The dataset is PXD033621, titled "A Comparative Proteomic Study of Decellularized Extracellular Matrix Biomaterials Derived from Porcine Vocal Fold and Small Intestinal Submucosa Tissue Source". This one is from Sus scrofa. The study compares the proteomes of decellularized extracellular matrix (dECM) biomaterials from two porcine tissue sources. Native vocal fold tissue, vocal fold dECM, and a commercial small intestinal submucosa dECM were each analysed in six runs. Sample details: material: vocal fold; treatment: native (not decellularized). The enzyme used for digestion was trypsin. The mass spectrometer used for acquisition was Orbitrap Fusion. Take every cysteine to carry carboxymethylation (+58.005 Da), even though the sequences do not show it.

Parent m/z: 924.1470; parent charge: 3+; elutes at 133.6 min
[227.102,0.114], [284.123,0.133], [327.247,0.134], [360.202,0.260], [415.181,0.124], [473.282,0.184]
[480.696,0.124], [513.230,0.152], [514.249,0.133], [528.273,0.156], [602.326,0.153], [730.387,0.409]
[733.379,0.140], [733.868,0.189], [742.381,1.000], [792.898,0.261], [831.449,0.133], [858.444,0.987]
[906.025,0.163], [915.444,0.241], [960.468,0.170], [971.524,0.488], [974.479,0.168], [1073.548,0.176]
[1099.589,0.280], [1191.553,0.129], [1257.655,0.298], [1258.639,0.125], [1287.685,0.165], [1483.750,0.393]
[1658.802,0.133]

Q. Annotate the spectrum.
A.
- 227.102: PE internal
- 284.123: PEG internal
- 360.202: y3
- 415.181: ADDL internal
- 473.282: y4
- 513.230: PEGTQ internal
- 514.249: b5
- 602.326: y5
- 730.387: y6
- 733.379: y13-H2O++
- 733.868: y13-NH3++
- 742.381: y13++
- 792.898: y14++
- 858.444: y7
- 960.468: b9
- 971.524: y8
- 1073.548: b10
- 1099.589: y9
- 1257.655: y11
- 1287.685: b12
- 1483.750: y13

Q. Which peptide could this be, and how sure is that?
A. VADDLLFEGLLTPEGTQIQQELNAR (0.99)

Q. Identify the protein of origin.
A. Spectrin alpha chain, erythrocytic 1 (SPTA1, A0A8D1I5R7), residues 1140 to 1164 (shared; other genes: 1).